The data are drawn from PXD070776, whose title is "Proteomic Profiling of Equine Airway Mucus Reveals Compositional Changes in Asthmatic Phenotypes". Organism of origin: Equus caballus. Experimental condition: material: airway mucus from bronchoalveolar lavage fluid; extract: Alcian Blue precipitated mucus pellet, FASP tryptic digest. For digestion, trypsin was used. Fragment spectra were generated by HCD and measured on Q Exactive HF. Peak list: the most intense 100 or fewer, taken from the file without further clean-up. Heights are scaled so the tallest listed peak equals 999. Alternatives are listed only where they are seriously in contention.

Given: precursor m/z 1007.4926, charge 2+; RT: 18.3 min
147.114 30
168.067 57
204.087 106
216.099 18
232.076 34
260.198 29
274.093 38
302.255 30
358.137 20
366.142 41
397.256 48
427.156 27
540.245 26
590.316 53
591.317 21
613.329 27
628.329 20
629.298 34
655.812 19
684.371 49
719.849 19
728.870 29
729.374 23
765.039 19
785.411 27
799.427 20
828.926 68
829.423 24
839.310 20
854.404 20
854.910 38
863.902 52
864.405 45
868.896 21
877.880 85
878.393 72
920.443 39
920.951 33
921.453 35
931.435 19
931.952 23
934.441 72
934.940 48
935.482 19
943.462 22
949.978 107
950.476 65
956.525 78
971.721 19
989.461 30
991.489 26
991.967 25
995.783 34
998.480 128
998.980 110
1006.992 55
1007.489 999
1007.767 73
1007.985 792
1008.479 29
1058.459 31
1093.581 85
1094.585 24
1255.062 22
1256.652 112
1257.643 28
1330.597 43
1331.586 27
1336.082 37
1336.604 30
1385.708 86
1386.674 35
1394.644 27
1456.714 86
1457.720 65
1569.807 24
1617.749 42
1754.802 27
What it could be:
1) DGGGASLAEYHSK[Carbamidomethyl]ASEHLK (0.75)
Precursor neutral mass: 2012.971 Da
Fragment assignments: y1 147.114; int(GAS) 216.099; y2 260.198; b5 358.137; y3 397.256; b6-H2O 427.156; b7-H2O 540.245; y5 613.329; b8 629.298; y6 684.371; y12-H2O^2 719.849; y12^2 728.870; y12^2+i 729.374; y13^2 785.411; y14^2 828.926; y14^2+i 829.423; b17-H2O^2 868.896; b17^2 877.880; b18^2 934.441; b18^2+i 934.940; y18^2 949.978; y18^2+i 950.476; y8 956.525; parent-H2O^2 998.480; parent-H2O^2+i 998.980; parent^2 1007.489; parent^2+i 1007.985; parent^2+2i 1008.479; b11 1058.459; y9 1093.581; y9+i 1094.585; y10 1256.652; b13 1330.597; y11 1385.708; y12 1456.714; y12+i 1457.720; y13 1569.807; b16 1617.749; b17 1754.802